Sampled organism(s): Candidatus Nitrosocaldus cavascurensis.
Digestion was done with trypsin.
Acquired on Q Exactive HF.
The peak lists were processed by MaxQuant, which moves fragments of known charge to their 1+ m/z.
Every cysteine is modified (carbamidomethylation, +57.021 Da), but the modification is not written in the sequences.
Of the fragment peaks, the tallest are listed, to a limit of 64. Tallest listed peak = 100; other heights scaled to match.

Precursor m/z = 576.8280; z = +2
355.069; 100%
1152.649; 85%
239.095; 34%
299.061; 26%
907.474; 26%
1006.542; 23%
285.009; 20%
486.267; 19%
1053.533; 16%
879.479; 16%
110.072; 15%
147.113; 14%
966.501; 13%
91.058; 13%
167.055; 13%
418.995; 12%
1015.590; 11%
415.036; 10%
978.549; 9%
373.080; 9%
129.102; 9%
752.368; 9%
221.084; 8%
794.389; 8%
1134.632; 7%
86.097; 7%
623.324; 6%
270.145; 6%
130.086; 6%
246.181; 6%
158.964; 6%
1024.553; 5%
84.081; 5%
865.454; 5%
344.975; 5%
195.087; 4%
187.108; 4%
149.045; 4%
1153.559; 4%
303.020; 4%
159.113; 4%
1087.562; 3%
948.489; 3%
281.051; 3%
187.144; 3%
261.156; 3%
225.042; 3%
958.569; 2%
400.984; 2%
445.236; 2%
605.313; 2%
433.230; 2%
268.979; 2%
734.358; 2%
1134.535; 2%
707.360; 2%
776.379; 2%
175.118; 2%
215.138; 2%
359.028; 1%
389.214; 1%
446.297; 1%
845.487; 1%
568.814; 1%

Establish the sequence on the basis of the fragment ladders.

Taking the precursor at m/z 576.8280 with its charge of 2+, we get a neutral mass of 1151.641 Da.

y ladder (C-terminus first), start = water + proton (19.018):
y1 147.113: +128.095 = K
y2 246.181: +99.068 = V
y4 446.297: +200.116 = a gap consistent with L/I + S, or T + V
y 845.487: +399.190 = a stretch of undetermined residues
y 958.569: +113.082 = L/I
y 1015.590: +57.021 = G
Beyond the last y ion, up to the whole peptide (MH+): 137.06 = H

Take a proton (1.007) as the start and read the b series from the N-terminus:
b2 195.087: +194.080 = a gap consistent with G + H
b 707.360: +512.273 = a stretch of undetermined residues
b 794.389: +87.029 = S
b 907.474: +113.085 = L/I
b 1006.542: +99.068 = V
Between the last b ion and the whole peptide (MH+ - H2O): 128.10 = K

Combined: HGL[gap 399.190]SLVK. These steps give only the mass of each gap. I and L are not distinguished.

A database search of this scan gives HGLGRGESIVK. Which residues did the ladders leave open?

- GRGE: calculated 399.187, observed 399.190
The whole peptide comes to 1151.641 Da, against 1151.641 measured.

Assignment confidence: very high
Annotation: 1152.649 (p), 907.474 (b9), 1006.542 (b10), 879.479 (a9), 110.072 (immonium H), 147.113 (y1), 1015.590 (y10), 978.549 (a10), 129.102 (y1-18), 794.389 (b8), 86.097 (immonium L/I), 130.086 (y1-17), 246.181 (y2), 84.081 (immonium K-17), 195.087 (b2), 958.569 (y9), 445.236 (b9-18(2+)), 707.360 (b7), 776.379 (b8-18), 446.297 (y4), 845.487 (y8)